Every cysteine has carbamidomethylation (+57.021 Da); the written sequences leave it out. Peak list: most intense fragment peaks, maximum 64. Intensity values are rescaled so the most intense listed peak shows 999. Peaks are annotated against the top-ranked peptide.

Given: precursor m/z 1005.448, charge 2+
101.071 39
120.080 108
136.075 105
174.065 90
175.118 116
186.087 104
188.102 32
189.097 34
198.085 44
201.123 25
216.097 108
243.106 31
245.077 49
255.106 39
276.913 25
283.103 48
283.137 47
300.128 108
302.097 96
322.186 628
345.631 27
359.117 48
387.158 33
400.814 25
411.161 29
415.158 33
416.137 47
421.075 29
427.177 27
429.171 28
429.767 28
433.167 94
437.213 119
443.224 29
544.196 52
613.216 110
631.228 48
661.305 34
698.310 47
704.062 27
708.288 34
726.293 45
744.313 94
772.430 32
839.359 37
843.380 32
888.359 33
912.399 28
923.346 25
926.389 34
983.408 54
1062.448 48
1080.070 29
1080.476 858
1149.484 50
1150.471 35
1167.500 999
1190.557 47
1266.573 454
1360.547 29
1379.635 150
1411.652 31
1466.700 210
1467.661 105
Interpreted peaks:
175.118: y1 +R
322.186: y2 +F
437.213: y3 +D
839.359: y6 +CLE
926.389: y7 +S
983.408: y8 +G
1080.476: y9 +P
1167.500: y10 +S
1266.573: y11 +V
1466.700: y13 +SL
245.077: b2 +DE
302.097: b3 +G
359.117: b4 +G
416.137: b5 +G
544.196: b6 +Q
631.228: b7 +S
744.313: b8 +L
843.380: b9 +V
1062.448: y9-H2O
1149.484: y10-H2O
1150.471: y10-NH3
613.216: b7-H2O
726.293: b8-H2O
912.399: b10-H2O
186.087: int GQ
188.102: int QS-CO
198.085: int QS-H2O
201.123: int SL
216.097: int QS
243.106: int GGQ
300.128: int GGGQ
101.071: imm. Q
120.080: imm. F
Assignment: DEGGGQSLVSPGSCLEDFR
Confidence: 99%
Other contenders: none found
Mods: only the fixed ones
Calculated monoisotopic mass: 2008.8796 Da
Matched intensity: 78%
Source protein: Collagen alpha-2(IV) chain (COL4A2, P08572)
Protein positions: 1633-1651
Protein's organism: Homo sapiens
Order not shown by the fragments: D1-E2, C14-E16

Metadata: The biological source of the sample is Homo sapiens. Experimental condition: run type: fraction series; material: post-mortem brain tissue; clinical group: dementia; fraction: ERLIC fraction 14. Peptides were fragmented with HCD.